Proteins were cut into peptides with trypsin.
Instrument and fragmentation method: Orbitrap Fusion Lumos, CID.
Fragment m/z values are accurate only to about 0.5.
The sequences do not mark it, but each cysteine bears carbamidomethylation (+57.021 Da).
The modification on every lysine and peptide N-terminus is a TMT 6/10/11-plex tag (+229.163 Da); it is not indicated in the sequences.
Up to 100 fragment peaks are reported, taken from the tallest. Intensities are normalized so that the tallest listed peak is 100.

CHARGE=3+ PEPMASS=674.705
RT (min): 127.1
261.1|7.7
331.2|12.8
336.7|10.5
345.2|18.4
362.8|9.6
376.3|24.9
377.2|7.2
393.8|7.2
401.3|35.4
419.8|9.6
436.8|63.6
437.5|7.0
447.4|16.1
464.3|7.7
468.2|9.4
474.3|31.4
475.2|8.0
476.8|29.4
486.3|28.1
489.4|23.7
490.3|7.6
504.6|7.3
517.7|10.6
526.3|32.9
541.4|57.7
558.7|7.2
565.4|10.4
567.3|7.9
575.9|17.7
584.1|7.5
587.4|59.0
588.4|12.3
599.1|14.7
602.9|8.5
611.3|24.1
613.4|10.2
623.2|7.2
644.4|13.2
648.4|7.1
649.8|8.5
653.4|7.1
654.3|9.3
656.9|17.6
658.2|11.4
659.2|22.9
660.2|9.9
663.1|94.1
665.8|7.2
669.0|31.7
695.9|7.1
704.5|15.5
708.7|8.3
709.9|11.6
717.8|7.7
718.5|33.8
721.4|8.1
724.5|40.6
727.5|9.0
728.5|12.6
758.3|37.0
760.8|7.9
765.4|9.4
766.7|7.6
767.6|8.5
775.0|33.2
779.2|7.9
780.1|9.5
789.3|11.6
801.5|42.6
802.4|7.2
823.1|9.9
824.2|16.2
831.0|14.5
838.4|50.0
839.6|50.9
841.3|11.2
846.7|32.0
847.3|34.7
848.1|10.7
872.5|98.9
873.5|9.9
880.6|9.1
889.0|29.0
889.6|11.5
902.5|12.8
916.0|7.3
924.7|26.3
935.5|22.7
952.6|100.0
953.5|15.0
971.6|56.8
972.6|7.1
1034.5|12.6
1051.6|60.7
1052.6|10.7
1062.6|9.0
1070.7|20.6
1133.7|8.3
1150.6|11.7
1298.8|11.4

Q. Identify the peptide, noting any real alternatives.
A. TPLMEAVVNNHLEVAR - very strong

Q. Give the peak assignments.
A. 345.2 (y(3)), 474.3 (y(4)), 587.4 (y(5)), 724.5 (y(6)), 362.8 (y(6)^2), 838.4 (y(7)), 419.8 (y(7)^2), 952.6 (y(8)), 476.8 (y(8)^2), 1051.6 (y(9)), 526.3 (y(9)^2), 1150.6 (y(10)), 575.9 (y(10)^2), 611.3 (y(11)^2), 846.7 (y(15)^2), 331.2 (b(1)), 541.4 (b(3)), 801.5 (b(5)), 872.5 (b(6)), 971.6 (b(7)), 1070.7 (b(8)), 1298.8 (b(10)), 649.8 (b(10)^2), 718.5 (b(11)^2), 775.0 (b(12)^2), 839.6 (b(13)^2), 889.0 (b(14)^2), 924.7 (b(15)^2), 935.5 (y(8)-NH3), 1034.5 (y(9)-NH3), 644.4 (a(4)), 669.0 (parent-H2O^3), 475.2 (y(4) isotope), 588.4 (y(5) isotope), 802.4 (b(5) isotope), 873.5 (b(6) isotope), 953.5 (y(8) isotope), 972.6 (b(7) isotope), 1052.6 (y(9) isotope)

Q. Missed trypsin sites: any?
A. No.

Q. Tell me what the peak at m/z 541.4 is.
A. The identity of the m/z 541.4 peak is b(3): the first 3 residues (TPL), charge 1+.

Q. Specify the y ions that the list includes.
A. y3, y4, y5, y6, y7, y8, y9, y10, y11 and y15.